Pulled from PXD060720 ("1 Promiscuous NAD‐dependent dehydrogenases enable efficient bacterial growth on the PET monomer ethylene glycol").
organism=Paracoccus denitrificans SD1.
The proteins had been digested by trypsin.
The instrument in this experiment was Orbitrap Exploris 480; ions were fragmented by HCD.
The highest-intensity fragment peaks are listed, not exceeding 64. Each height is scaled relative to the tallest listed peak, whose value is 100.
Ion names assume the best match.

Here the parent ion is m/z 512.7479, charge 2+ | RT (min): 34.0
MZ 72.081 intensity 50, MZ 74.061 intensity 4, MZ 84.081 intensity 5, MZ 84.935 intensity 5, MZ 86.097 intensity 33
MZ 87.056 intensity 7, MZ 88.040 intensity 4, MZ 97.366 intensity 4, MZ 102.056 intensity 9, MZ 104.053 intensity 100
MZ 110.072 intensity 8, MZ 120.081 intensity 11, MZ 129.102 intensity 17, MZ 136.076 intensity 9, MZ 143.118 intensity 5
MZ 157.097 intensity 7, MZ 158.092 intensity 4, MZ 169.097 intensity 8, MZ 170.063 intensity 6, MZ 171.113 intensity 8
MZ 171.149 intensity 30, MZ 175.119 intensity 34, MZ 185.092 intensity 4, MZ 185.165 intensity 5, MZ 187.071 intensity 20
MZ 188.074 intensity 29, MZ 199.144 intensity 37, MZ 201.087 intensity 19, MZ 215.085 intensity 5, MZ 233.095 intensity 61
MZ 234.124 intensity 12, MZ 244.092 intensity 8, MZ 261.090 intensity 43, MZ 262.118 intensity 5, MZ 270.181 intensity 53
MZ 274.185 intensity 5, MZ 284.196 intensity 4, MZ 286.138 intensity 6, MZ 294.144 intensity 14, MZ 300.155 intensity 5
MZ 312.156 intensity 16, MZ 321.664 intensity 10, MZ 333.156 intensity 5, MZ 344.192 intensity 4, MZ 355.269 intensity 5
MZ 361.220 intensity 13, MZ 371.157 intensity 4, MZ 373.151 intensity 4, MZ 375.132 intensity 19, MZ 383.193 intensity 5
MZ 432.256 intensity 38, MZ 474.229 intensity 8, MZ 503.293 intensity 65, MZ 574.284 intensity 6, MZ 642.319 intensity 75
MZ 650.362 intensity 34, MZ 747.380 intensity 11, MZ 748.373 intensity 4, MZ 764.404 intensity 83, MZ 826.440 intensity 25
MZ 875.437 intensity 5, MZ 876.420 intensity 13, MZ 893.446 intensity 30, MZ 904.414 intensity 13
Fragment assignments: 175.12 (y1); 274.19 (y2); 361.22 (y3); 432.26 (y4); 503.29 (y5); 650.36 (y6); 764.40 (y7); 893.45 (y8); 261.09 (b2); 375.13 (b3); 158.09 (y1-NH3); 344.19 (y3-NH3); 747.38 (y7-NH3); 875.44 (y8-H2O); 876.42 (y8-NH3); 233.10 (a2); 234.12 (internal NF-CO); 244.09 (internal EN); 262.12 (internal NF); 333.16 (internal NFA); 72.08 (imm V); 87.06 (imm N); 102.06 (imm E); 104.05 (imm M); 120.08 (imm F)
Best hit: MENFAASVR (confident)
Modified residues: none; Chemical formula: C43H69N13O14S; Monoisotopic mass: 1023.4808 Da; Mass error: +0.5 ppm; Bond coverage: 8 of 8; Protein match: L-threonine dehydratase (ilvA, A1AZB5); Protein's organism: Paracoccus denitrificans; Observed mass: 1023.481 Da